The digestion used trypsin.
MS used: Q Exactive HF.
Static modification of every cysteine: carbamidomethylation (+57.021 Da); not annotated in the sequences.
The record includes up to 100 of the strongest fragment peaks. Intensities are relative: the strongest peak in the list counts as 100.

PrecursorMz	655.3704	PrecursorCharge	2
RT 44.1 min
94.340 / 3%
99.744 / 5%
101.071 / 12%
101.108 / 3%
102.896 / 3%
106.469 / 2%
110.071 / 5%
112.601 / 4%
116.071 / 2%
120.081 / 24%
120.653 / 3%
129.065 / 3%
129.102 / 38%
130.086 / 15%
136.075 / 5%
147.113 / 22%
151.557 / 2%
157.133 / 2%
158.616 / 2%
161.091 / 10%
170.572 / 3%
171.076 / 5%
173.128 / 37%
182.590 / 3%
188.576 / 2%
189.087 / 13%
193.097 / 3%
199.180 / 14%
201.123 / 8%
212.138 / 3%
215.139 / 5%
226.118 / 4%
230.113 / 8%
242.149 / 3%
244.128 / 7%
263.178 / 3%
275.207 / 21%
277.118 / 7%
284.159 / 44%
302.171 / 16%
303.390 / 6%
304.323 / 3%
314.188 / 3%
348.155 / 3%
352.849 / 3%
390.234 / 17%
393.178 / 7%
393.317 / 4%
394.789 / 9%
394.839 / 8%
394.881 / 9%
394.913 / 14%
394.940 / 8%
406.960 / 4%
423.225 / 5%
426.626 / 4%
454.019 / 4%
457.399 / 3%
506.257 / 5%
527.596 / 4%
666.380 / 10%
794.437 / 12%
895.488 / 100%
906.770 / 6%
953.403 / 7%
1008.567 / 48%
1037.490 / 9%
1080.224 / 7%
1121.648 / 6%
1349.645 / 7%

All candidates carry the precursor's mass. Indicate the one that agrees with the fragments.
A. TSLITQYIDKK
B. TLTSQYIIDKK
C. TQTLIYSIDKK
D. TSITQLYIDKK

(A)

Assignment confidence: 99%
What each peak is:
895.488: y(7)
1008.567: y(8)
284.159: b(3)-H2O
129.102: y(1)-H2O
173.128: internal SL-CO
147.113: y(1)
275.207: y(2)
390.234: y(3)
302.171: b(3)
130.086: y(1)-NH3
189.087: b(2)
101.071: immonium Q
794.437: y(6)
161.091: a(2)
666.380: y(5)
230.113: internal TQ
201.123: internal SL
244.128: internal DK
393.178: internal TQY
1121.648: y(9)
171.076: b(2)-H2O
215.139: internal IT
136.075: immonium Y
506.257: internal ITQY
101.108: immonium K